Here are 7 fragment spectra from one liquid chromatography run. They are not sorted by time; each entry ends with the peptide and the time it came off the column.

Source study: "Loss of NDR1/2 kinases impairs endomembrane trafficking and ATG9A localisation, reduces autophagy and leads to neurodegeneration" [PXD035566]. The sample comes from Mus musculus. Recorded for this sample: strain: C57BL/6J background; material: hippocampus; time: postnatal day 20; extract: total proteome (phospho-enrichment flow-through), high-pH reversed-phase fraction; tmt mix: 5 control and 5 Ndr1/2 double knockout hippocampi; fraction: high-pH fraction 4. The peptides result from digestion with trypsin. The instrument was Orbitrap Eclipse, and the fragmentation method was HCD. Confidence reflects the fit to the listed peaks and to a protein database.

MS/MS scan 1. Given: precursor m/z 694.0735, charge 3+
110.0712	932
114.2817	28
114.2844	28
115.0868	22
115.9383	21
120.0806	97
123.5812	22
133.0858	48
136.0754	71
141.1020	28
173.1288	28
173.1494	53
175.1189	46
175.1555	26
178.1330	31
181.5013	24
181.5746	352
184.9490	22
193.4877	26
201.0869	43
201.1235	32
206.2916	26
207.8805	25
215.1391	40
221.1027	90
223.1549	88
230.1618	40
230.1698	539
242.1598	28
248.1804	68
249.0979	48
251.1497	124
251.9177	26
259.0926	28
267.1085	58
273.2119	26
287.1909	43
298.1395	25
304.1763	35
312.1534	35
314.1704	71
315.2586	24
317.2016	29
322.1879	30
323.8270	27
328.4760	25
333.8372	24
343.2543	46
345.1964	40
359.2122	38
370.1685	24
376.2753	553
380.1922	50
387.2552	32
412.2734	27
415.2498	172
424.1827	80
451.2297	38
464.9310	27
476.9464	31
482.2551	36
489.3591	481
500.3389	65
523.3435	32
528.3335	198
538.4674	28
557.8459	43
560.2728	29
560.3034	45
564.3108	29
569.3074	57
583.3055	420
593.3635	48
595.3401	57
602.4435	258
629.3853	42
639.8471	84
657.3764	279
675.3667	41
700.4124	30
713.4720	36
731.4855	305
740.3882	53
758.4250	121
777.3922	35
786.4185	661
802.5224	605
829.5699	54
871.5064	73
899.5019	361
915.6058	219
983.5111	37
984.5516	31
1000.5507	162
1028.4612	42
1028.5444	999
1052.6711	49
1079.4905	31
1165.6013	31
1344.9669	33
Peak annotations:
- y1, 376.28
- y2, 489.36
- y3, 602.44
- y4, 731.49
- y5, 802.52
- y6, 915.61
- y7, 1052.67
- b1, 287.19
- b2, 415.25
- b3, 528.33
- b4, 657.38
- b5, 786.42
- b6, 899.50
- b7, 1028.54
- b8, 1165.60
- b8²⁺, 583.31
- b9²⁺, 639.85
- b10²⁺, 675.37
- y4-H2O, 713.47
- a2, 387.26
- a3, 500.34
- a4, 629.39
- a5, 758.43
- a6, 871.51
- a7, 1000.55
- int. AE, 201.09
- int. HL-CO, 223.15
- int. EH-H2O, 249.10
- int. HL, 251.15
- int. EE, 259.09
- int. EH, 267.11
- int. LAE, 314.17
- int. HLA, 322.19
- int. LEH, 380.19
- int. EHLA, 451.23
- immonium H, 110.07
- cleaved tag, 230.17
Potential peptides:
1. [+229.1629]-GQIEELEHLAEILK[+229.1629] | 99%
RT: 149.3 min

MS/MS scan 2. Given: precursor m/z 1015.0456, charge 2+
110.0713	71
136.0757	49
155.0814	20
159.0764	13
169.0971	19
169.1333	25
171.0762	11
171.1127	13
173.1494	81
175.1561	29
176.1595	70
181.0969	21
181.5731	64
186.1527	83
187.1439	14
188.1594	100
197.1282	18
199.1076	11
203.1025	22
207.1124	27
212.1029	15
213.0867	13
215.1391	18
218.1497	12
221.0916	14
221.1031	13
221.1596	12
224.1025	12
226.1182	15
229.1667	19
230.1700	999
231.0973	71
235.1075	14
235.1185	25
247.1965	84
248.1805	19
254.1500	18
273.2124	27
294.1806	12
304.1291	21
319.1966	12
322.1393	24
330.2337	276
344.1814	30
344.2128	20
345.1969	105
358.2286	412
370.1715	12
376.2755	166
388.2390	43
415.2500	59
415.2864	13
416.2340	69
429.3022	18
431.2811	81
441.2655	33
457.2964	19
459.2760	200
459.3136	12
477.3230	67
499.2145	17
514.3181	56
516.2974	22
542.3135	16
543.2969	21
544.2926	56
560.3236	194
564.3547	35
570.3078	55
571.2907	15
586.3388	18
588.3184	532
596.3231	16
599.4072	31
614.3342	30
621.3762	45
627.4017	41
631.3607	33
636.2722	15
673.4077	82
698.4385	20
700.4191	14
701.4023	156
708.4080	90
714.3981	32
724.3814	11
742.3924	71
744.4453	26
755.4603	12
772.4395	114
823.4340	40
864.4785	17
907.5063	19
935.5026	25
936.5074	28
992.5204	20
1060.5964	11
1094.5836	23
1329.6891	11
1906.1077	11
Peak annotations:
- y1, 376.28
- y2, 477.32
- y3, 564.35
- y4, 621.38
- y5, 708.41
- y6, 823.43
- y9, 1094.58
- b1, 358.23
- b2, 459.28
- b3, 588.32
- b4, 701.40
- b5, 772.44
- b6, 935.50
- b7, 992.52
- y2-H2O, 459.31
- b2-H2O, 441.27
- b3-H2O, 570.31
- b3-NH3, 571.29
- a1, 330.23
- a2, 431.28
- a3, 560.32
- a4, 673.41
- a5, 744.45
- a6, 907.51
- int. GT, 159.08
- int. TL-CO, 187.14
- int. TL-H2O, 197.13
- int. TE-CO, 203.10
- int. AY-CO, 207.11
- int. TE-H2O, 213.09
- int. TL, 215.14
- int. YG, 221.09
- int. TE, 231.10
- int. AY, 235.11
- int. YGT-H2O, 304.13
- int. YGT, 322.14
- int. TEI, 344.18
- immonium Y, 136.08
- cleaved tag, 230.17
- b6 isotope, 936.51
Potential peptides:
1. [+229.1629]-QTEIAYGTLDSGSTK[+229.1629] | 99%
RT: 75.2 min

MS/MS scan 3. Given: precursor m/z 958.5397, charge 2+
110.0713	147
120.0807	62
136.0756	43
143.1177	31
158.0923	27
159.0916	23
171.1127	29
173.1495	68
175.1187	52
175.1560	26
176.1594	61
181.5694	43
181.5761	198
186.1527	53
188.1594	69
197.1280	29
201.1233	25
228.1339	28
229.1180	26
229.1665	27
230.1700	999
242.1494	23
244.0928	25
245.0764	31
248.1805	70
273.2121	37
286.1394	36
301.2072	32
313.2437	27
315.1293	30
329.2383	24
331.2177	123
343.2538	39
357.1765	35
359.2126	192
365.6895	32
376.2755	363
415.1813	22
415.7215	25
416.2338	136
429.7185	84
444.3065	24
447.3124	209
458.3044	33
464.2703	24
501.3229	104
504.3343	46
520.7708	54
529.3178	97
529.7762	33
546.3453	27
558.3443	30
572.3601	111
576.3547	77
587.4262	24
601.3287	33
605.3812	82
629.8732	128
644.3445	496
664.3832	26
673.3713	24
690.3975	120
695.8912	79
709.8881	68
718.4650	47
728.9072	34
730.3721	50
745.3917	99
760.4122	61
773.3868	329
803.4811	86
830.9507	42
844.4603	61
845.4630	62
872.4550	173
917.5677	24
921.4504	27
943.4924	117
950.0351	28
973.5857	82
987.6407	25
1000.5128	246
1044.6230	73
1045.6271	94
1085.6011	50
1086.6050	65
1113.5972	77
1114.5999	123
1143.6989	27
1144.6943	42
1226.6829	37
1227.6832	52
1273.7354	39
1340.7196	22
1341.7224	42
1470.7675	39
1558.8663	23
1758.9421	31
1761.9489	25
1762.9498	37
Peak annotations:
- y1, 376.28
- y2, 447.31
- y3, 576.35
- y4, 690.40
- y5, 803.48
- y7, 973.59
- y8, 1044.62
- y9, 1143.70
- b1, 359.21
- b2, 416.23
- b3, 529.32
- b4, 644.34
- b5, 773.39
- b6, 872.46
- b7, 943.49
- b8, 1000.51
- b9, 1113.60
- b10, 1226.68
- b11, 1340.72
- y3-H2O, 558.34
- y4-NH3, 673.37
- a1, 331.22
- a3, 501.32
- a5, 745.39
- a6, 844.46
- a9, 1085.60
- precursor-NH3²⁺, 950.04
- int. GL-CO, 143.12
- int. GL, 171.11
- int. LD-CO, 201.12
- int. IN, 228.13
- int. LD, 229.12
- int. AGI, 242.15
- int. NE, 244.09
- int. DE, 245.08
- int. GLD, 286.14
- int. NEA, 315.13
- int. INE, 357.18
- int. GLDE, 415.18
- cleaved tag, 230.17
- a6 isotope, 845.46
- y8 isotope, 1045.63
- a9 isotope, 1086.61
- b10 isotope, 1227.68
Potential peptides:
1. [+229.1629]-EGLDEVAGIINEAK[+229.1629] | 99%
RT: 129.8 min

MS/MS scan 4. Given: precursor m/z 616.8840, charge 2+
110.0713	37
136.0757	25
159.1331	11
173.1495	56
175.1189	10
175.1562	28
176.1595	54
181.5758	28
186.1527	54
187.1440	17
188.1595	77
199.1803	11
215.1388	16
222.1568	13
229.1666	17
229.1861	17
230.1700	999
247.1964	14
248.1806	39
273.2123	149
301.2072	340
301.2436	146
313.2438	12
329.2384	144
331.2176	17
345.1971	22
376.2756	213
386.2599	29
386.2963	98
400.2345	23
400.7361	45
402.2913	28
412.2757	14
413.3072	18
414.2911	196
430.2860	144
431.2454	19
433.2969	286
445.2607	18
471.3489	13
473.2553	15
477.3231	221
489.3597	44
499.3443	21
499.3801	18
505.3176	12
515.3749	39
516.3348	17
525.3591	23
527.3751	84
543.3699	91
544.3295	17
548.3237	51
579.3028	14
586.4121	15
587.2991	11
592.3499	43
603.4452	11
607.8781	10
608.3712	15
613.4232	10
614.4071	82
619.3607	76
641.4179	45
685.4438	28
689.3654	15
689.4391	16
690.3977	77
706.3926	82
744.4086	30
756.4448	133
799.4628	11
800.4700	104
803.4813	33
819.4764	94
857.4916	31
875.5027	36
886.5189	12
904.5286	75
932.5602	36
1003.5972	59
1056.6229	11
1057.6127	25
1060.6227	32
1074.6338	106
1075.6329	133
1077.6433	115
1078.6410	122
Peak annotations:
- y1, 376.28
- y2, 477.32
- y3, 592.35
- y4, 706.39
- y5, 819.48
- y6, 932.56
- b1, 301.21
- b2, 414.29
- b3, 527.38
- b4, 641.42
- b5, 756.44
- b6, 857.49
- y4-NH3, 689.37
- a1, 273.21
- a2, 386.30
- a3, 499.38
- a4, 613.42
- precursor-H2O²⁺, 607.88
- precursor-NH3²⁺, 608.37
- cleaved tag, 230.17
Potential peptides:
1. [+229.1629]-AILNDTK[+229.1629] | 99%
RT: 57.7 min

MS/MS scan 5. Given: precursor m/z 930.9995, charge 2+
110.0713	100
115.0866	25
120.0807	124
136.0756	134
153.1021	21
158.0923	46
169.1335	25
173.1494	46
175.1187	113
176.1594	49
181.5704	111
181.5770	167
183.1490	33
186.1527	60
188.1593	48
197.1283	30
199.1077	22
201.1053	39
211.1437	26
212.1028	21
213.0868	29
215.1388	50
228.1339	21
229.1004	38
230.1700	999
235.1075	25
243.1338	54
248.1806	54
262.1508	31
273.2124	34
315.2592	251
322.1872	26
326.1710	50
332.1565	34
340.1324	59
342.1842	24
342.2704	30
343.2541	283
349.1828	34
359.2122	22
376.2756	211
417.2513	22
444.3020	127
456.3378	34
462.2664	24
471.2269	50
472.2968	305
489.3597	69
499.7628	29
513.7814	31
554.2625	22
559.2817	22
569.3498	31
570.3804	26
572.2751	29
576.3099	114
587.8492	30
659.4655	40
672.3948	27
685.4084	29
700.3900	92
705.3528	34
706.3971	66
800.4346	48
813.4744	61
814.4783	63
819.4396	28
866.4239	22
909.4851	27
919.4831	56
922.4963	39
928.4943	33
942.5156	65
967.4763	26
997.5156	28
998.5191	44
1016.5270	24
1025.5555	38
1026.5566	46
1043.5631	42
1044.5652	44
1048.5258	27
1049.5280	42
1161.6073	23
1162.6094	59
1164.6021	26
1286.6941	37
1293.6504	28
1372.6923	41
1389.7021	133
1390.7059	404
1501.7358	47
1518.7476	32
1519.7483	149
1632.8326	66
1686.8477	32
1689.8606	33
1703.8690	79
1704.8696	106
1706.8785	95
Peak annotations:
- y1, 175.12
- y2, 262.15
- y3, 349.18
- y4, 462.27
- y5, 576.31
- y6, 705.35
- y8, 919.48
- y9, 1048.53
- y10, 1161.61
- y12, 1389.70
- y13, 1518.75
- b1, 343.25
- b2, 472.30
- b3, 569.35
- b4, 700.39
- b5, 813.47
- b6, 942.52
- b7, 1043.56
- y1-NH3, 158.09
- y3-NH3, 332.16
- y5-NH3, 559.28
- b7-H2O, 1025.56
- a1, 315.26
- a2, 444.30
- a4, 672.39
- int. PML, 342.18
- int. EPML, 471.23
- int. PMLET, 572.28
- cleaved tag, 230.17
- b5 isotope, 814.48
- b7-H2O isotope, 1026.56
- b7 isotope, 1044.57
Potential peptides:
1. [+229.1629]-IEPMLETLENLSSR | 99%
RT: 155.9 min

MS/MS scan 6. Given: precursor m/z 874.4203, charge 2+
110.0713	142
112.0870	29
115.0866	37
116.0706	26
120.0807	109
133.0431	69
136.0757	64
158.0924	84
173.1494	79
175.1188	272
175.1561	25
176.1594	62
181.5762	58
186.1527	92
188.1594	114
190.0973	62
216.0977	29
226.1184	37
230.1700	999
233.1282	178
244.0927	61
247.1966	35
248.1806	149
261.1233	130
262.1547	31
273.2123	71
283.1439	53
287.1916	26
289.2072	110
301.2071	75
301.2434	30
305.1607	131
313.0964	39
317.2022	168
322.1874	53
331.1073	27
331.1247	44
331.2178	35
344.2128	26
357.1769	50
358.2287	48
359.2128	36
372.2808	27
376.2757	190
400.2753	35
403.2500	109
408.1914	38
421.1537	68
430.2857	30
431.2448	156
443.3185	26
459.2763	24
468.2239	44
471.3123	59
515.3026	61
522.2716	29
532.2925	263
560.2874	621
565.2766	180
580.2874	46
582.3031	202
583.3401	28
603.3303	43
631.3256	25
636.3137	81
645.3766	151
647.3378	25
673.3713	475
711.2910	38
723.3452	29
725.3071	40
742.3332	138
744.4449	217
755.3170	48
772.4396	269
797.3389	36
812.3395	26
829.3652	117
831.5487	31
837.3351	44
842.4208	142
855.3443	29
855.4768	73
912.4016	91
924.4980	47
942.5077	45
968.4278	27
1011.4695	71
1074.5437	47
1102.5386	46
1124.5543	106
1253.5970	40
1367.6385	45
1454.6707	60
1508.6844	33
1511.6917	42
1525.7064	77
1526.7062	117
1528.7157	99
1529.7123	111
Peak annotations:
- y1, 175.12
- y2, 322.19
- y4, 582.30
- y5, 742.33
- y6, 829.37
- b1, 317.20
- b2, 431.24
- b3, 560.29
- b4, 673.37
- b5, 772.44
- y1-NH3, 158.09
- y2-NH3, 305.16
- y3-NH3, 468.22
- y4-NH3, 565.28
- y5-NH3, 725.31
- y6-NH3, 812.34
- y7-CH4SO, 912.40
- y8-CH4SO, 1011.47
- y9-CH4SO, 1124.55
- y10-CH4SO, 1253.60
- y11-CH4SO, 1367.64
- b6-CH4SO, 855.48
- b7-CH4SO, 942.51
- b8-CH4SO, 1102.54
- a1, 289.21
- a2, 403.25
- a3, 532.29
- a4, 645.38
- a5, 744.44
- precursor-CH4SO²⁺, 842.42
- int. NEL, 357.18
- int. PYF, 408.19
- int. C[+57.0215]PY, 421.15
- immonium R-NH3, 112.09
- immonium F, 120.08
- immonium C(cam), 133.04
- immonium Y, 136.08
- cleaved tag, 230.17
Potential peptides:
1. [+229.1629]-SNELVM[+15.9949]SC[+57.0215]PYFR | 99%
RT: 79.8 min

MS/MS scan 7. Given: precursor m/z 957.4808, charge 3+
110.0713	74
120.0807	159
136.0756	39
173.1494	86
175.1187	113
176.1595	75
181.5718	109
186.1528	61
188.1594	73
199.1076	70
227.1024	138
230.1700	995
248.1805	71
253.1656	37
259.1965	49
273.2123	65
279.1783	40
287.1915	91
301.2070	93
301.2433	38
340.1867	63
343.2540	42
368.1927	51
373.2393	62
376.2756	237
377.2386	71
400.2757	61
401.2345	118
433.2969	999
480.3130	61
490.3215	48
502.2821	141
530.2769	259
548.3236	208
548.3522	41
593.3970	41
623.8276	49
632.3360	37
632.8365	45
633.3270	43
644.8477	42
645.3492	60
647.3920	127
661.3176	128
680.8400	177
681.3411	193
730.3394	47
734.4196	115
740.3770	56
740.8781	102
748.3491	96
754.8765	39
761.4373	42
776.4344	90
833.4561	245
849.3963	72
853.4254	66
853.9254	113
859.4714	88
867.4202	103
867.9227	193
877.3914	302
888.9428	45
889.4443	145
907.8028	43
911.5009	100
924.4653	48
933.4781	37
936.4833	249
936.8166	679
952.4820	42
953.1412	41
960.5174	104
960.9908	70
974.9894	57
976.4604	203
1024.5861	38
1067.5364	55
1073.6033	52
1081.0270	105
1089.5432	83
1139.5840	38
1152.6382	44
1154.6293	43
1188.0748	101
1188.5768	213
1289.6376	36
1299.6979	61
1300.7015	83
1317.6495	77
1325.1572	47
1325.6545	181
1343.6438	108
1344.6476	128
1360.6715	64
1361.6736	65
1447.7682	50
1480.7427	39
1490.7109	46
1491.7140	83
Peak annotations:
- y1, 376.28
- y2, 433.30
- y3, 548.32
- y4, 647.39
- y5, 776.43
- b1, 287.19
- b2, 401.23
- b3, 530.28
- b4, 661.32
- b5, 748.35
- b6, 877.39
- b7, 976.46
- b8, 1089.54
- b10, 1360.67
- b10²⁺, 680.84
- b13²⁺, 867.42
- y6-CH4SO, 859.47
- y7-CH4SO, 960.52
- y8-CH4SO, 1073.60
- y10-CH4SO, 1299.70
- b5-H2O, 730.34
- b10-NH3, 1343.64
- b11-NH3, 1490.71
- a1, 259.20
- a2, 373.24
- a3, 502.28
- a4, 633.33
- a6, 849.40
- int. PEL, 340.19
- immonium F, 120.08
- cleaved tag, 230.17
- b10²⁺ isotope, 681.34
- b13²⁺ isotope, 867.92
- y10-CH4SO isotope, 1300.70
- b10-NH3 isotope, 1344.65
- b10 isotope, 1361.67
Potential peptides:
1. [+229.1629]-GNEMSEVLRDFPELTM[+15.9949]EVDGK[+229.1629] | 99%
RT: 140.5 min